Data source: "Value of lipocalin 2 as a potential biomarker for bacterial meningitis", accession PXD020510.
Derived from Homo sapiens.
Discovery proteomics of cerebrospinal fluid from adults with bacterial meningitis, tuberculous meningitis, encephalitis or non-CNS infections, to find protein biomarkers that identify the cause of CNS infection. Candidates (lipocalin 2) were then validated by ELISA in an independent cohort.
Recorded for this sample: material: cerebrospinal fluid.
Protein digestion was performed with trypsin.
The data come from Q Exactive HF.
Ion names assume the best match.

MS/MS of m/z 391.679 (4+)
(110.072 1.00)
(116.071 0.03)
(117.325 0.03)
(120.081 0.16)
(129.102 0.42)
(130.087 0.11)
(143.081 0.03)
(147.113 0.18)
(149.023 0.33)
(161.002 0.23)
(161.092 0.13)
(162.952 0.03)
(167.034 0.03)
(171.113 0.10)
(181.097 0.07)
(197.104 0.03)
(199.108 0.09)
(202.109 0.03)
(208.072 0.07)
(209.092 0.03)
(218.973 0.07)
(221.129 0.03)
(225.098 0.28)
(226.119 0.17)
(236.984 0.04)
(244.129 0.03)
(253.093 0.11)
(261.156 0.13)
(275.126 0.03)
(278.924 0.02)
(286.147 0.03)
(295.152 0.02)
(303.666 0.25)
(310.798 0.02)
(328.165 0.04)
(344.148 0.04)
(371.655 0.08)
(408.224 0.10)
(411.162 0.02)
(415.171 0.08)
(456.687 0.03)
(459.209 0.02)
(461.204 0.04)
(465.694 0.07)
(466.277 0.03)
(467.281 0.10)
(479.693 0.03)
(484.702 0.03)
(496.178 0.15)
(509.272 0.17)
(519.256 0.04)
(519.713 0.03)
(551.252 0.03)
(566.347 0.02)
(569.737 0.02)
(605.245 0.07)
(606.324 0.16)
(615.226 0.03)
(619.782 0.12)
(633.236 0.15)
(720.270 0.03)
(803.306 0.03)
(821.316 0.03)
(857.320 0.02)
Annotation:
110.07	imm(H)
120.08	imm(F)
129.10	y1-H2O
130.09	y1-NH3
147.11	y1
161.09	a2
171.11	PT-CO internal
181.10	PT-H2O internal
197.10	SH-CO internal
199.11	PT internal
225.10	SH internal
244.13	y2-NH3
253.09	HD internal
261.16	y2
275.13	HH internal
295.15	y5-NH3++
303.67	y5++
408.22	y3
411.16	b7++
459.21	y11+++
479.69	b8++
496.18	HDQD internal
509.27	y4
551.25	y9++
569.74	b10-H2O++
606.32	y5
619.78	y10++
803.31	b7-H2O
821.32	b7
Putative peptide: TSHHDQDHPTFNK
Probability: 0.99
Modifications: none
Cleavages seen: 9 of 12
Species: Homo sapiens
Precursor neutral mass: 1562.687 Da
Specificity: one end was not made by the enzyme
Order taken from the database: T1-S2, D5-D7